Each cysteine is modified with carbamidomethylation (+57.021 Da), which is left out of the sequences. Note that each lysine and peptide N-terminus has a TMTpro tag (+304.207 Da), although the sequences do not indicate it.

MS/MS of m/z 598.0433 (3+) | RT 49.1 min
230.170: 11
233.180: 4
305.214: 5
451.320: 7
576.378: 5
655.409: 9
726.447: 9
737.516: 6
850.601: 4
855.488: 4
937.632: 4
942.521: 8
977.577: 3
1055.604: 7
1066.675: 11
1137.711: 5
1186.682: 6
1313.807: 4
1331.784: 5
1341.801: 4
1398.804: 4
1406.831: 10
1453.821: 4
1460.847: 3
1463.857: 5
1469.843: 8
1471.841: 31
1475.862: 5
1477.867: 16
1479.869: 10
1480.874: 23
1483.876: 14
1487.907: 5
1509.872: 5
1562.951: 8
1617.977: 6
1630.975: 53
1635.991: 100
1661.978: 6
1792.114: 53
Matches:
* KLSEAGFK - 0.99
PTMs: only the fixed ones
Molecular formula: C64[13C]21H141N13[15N]6O21
Calculated mass: 1791.1076 Da
Precursor error: +0.3 ppm
Bond coverage: 6 of 7
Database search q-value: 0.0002
Measured neutral mass: 1791.108 Da
Order not shown by the fragments: G6-F7
Peak annotations: 1792.114 -> precursor, 1066.675 -> b4, 726.447 -> y4, 655.409 -> y3, 942.521 -> y6, 1055.604 -> y7, 451.320 -> y1, 737.516 -> b1, 1137.711 -> b5, 305.214 -> cleaved tag, 1341.801 -> b7, 850.601 -> b2, 1313.807 -> a7, 855.488 -> y5, 937.632 -> b3

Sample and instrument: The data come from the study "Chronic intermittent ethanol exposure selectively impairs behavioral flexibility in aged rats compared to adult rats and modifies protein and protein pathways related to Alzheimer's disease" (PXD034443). Organism: Rattus norvegicus. Sample details: material: hippocampus; time: young adult (8 weeks old at start); tmt mix: ethanol gavage and water gavage rats; fraction: 16. The enzyme used for digestion was trypsin. Instrument | Q Exactive HF.